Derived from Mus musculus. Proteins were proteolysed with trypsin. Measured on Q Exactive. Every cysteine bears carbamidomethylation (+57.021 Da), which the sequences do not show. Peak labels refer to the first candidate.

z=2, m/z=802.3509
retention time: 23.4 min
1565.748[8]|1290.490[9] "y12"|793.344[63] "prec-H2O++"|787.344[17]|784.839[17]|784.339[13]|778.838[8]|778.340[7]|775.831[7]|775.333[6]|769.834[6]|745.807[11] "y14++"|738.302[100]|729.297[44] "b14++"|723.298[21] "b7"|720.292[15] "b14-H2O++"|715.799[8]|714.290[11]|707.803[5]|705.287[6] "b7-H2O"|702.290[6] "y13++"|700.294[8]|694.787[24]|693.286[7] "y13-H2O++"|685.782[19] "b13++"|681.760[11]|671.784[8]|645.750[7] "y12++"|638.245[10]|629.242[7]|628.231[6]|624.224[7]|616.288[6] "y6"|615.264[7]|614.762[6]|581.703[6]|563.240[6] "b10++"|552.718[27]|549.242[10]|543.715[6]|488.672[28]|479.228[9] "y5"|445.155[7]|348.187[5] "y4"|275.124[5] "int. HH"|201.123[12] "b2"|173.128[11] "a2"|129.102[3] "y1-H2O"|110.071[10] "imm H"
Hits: {"LSIGEGQQHHMGGSK with a calcium ion in place of two protons (+37.947 Da); the site is not settled": "highly likely"}
Protein's organism: Mus musculus; Precursor neutral mass: 1602.687 Da